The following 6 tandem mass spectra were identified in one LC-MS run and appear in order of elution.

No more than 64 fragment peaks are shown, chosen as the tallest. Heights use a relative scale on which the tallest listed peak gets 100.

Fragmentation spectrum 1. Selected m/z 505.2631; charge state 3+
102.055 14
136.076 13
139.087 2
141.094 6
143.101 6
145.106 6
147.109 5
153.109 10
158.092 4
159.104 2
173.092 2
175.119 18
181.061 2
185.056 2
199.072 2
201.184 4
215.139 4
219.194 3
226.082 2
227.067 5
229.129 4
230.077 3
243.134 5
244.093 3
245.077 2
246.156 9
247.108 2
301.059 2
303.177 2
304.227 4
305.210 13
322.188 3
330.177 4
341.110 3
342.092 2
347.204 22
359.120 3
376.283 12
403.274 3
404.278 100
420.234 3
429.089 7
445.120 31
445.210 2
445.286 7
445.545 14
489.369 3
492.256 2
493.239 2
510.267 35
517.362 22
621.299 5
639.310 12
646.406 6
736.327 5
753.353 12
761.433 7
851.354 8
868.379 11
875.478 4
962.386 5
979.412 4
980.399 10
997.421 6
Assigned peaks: 404.278 [b1]; 510.267 [y4]; 517.362 [b2]; 347.204 [y3]; 175.119 [y1]; 102.055 [immonium E]; 136.076 [immonium Y]; 305.210 [intact tag]; 753.353 [y6]; 639.310 [y5]; 376.283 [a1]; 868.379 [y7]; 980.399 [y8-NH3]; 246.156 [y2]; 851.354 [y7-NH3]; 761.433 [b4]; 997.421 [y8]; 646.406 [b3]; 621.299 [y5-H2O]; 227.067 [int. ED-H2O]; 736.327 [y6-NH3]; 243.134 [int. IE]; 158.092 [y1-NH3]; 215.139 [int. IE-CO]; 875.478 [b5]; 330.177 [y3-NH3]; 229.129 [y2-NH3]; 979.412 [y8-H2O]; 341.110 [int. EDN-H2O]; 230.077 [int. DN]; 244.093 [int. NE]; 359.120 [int. EDN]; 489.369 [a2]; 493.239 [y4-NH3]; 226.082 [int. NE-H2O]; 245.077 [int. ED]; 173.092 [int. TA]; 492.256 [y4-H2O]
Best candidate: [+304.2054]-VIEDNEYTAR [confident, 99%]
Intensity explained: 74%
Order not shown by the fragments: none

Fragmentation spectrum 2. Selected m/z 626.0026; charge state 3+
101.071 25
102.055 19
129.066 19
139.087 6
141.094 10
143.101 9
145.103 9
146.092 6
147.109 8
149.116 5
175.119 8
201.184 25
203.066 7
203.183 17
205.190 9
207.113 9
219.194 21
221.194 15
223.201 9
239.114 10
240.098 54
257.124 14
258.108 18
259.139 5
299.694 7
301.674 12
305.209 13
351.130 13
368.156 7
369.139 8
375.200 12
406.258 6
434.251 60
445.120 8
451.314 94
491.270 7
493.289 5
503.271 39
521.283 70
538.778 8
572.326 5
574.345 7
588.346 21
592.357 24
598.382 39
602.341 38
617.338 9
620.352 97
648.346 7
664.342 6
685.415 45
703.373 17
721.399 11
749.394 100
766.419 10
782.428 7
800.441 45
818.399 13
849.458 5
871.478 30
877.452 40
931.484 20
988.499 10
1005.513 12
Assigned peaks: 749.394 [b4]; 620.352 [b3]; 451.314 [y1]; 521.283 [b2]; 434.251 [b1]; 240.098 [int. EQ-H2O]; 685.415 [y3]; 800.441 [y4]; 877.452 [b5]; 503.271 [b2-H2O]; 598.382 [y2]; 602.341 [b3-H2O]; 871.478 [y5]; 101.071 [immonium Q]; 592.357 [a3]; 102.055 [immonium E]; 258.108 [int. EQ]; 257.124 [int. QQ]; 305.209 [intact tag]; 1005.513 [b6]; 721.399 [a4]; 782.428 [y4-H2O]; 491.270 [y6-H2O^2]; 299.694 [y2^2]; 203.066 [int. DS]; 406.258 [a1]; 493.289 [a2]; 849.458 [a5]
Best candidate: [+304.2054]-ESVEQQADSFK[+304.2054] [confident, 99%]
Intensity explained: 70%
Order not shown by the fragments: none

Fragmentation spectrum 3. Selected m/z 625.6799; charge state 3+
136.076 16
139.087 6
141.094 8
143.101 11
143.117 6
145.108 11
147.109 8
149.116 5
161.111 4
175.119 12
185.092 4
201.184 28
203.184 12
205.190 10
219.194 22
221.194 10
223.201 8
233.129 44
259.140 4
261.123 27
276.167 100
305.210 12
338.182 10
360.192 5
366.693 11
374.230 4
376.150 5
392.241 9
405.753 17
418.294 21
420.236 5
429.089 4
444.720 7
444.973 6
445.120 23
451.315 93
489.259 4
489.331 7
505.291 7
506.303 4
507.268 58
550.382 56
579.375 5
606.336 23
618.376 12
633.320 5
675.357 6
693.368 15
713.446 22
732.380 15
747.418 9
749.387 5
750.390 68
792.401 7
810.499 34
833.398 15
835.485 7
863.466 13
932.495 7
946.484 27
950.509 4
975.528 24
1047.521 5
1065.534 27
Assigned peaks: 451.315 [y1]; 750.390 [b5]; 507.268 [b2]; 550.382 [y2]; 233.129 [int. PY-CO]; 810.499 [y4]; 1065.534 [b8]; 261.123 [int. PY]; 606.336 [b3]; 713.446 [y3]; 405.753 [y4^2]; 136.076 [immonium Y]; 693.368 [b4]; 732.380 [b5-H2O]; 863.466 [b6]; 305.210 [intact tag]; 392.241 [b1]; 932.495 [b7-H2O]; 835.485 [a6]; 675.357 [b4-H2O]; 1047.521 [b8-H2O]; 360.192 [int. PYV]; 376.150 [int. DPY]; 950.509 [b7]; 489.259 [b2-H2O]
Best candidate: [+304.2054]-SDVSGLSDPYVK[+304.2054] [confident, 99%]
Intensity explained: 55%
Order not shown by the fragments: none

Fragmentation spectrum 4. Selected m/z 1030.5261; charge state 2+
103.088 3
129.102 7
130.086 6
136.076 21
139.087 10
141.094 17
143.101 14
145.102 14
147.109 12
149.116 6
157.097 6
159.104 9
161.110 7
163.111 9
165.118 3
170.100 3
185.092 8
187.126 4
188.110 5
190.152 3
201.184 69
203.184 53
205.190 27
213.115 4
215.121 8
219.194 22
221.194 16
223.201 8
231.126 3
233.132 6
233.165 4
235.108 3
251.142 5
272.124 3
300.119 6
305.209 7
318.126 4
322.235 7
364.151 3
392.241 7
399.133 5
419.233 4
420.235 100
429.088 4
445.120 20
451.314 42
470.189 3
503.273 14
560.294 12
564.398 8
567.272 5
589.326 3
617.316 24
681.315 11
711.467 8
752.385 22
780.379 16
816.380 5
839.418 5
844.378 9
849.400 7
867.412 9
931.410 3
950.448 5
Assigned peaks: 420.235 [b1]; 451.314 [y1]; 617.316 [b4-CH4SO]; 136.076 [immonium Y]; 780.379 [b5-CH4SO]; 503.273 [b2-CH4SO]; 560.294 [b3-CH4SO]; 681.315 [b4]; 867.412 [b6-CH4SO]; 844.378 [b5]; 564.398 [y2]; 711.467 [y3]; 392.241 [a1]; 305.209 [intact tag]; 300.119 [int. TTD-H2O]; 816.380 [a5]; 567.272 [b2]; 318.126 [int. TTD]; 364.151 [int. TDF]; 931.410 [b6]
Best candidate: [+304.2054]-DM[+15.9949]GGYSTTTDFIK[+304.2054] [confident, 99%]
Intensity explained: 40%
Order not shown by the fragments: T7-D10

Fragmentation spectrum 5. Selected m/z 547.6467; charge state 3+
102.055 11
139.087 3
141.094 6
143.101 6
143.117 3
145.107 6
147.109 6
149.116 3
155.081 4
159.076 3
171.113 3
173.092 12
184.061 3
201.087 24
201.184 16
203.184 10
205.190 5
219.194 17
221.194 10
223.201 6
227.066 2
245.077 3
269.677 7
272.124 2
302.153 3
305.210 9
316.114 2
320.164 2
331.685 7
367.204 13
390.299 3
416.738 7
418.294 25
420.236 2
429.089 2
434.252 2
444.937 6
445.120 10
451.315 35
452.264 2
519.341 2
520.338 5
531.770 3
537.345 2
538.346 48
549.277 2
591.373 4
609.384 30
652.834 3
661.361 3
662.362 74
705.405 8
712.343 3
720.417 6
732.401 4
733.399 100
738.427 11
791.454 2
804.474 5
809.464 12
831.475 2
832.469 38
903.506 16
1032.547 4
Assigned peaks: 733.399 [b4]; 662.362 [b3]; 538.346 [y2]; 832.469 [b5]; 451.315 [y1]; 609.384 [y3]; 418.294 [b1]; 201.087 [int. AE]; 903.506 [b6]; 173.092 [int. AE-CO]; 809.464 [y5]; 102.055 [immonium E]; 738.427 [y4]; 305.210 [intact tag]; 705.405 [a4]; 269.677 [y2^2]; 720.417 [y4-H2O]; 804.474 [a5]; 520.338 [y2-H2O]; 1032.547 [b7]; 591.373 [y3-H2O]; 245.077 [int. ED]; 171.113 [int. AV]; 143.117 [int. AV-CO]; 159.076 [int. AS]; 390.299 [a1]; 272.124 [int. AEA]; 791.454 [y5-H2O]; 519.341 [a2]; 227.066 [int. ED-H2O]; 316.114 [int. EDA]
Best candidate: [+304.2054]-LEDAVAEASK[+304.2054] [confident, 99%]
Intensity explained: 74%
Order not shown by the fragments: E2-D3

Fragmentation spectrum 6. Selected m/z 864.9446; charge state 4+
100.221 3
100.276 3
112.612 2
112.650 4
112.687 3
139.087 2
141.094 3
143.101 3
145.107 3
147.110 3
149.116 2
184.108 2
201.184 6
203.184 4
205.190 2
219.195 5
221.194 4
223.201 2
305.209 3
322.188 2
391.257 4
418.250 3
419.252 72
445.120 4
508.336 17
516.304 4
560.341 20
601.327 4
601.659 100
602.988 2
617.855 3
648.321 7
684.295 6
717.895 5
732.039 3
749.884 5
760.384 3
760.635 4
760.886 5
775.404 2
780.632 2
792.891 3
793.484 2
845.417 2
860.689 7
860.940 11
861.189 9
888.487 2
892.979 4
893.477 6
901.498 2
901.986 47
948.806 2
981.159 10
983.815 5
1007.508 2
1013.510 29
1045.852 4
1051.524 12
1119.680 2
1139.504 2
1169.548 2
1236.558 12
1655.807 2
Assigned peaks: 601.659 [y14^3]; 419.252 [b1]; 901.986 [y14^2]; 1013.510 [y25^3]; 560.341 [y8^2]; 508.336 [y2]; 860.940 [precursor-NH3^4 M+1]; 981.159 [y24^3]; 861.189 [precursor-NH3^4 M+2]; 860.689 [precursor-NH3^4]; 684.295 [int. PRDAED]; 893.477 [y14-NH3^2]; 983.815 [b24^3]; 760.886 [y25^4 M+2]; 717.895 [y11^2]; 516.304 [b2]; 391.257 [a1]; 760.635 [y25^4 M+1]; 892.979 [y14-H2O^2]; 732.039 [y17^3]; 617.855 [y9^2]; 760.384 [y25^4]; 305.209 [intact tag]; 888.487 [b6]; 1169.548 [b18^2]; 1119.680 [y8]; 948.806 [y23^3]; 775.404 [y12^2]
Best candidate: [+304.2054]-NPPGFAFVEFEDPRDAEDAVRGLDGK[+304.2054] [probable, 90%]
Intensity explained: 75%
Order not shown by the fragments: G4-A6, F7-E9, F10-D12, P13-R14, A16-E17, A19-D24, G25-K26

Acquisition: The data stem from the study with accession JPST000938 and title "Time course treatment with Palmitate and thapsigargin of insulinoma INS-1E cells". The material is from Rattus rattus. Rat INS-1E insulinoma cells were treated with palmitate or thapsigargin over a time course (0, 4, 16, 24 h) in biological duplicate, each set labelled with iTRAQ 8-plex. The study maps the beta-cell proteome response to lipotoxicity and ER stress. Experimental condition: material: INS-1E insulinoma cells; strain: INS-1E. Enzyme: trypsin. Instrument used: LTQ Orbitrap Velos. Fragmentation used: HCD.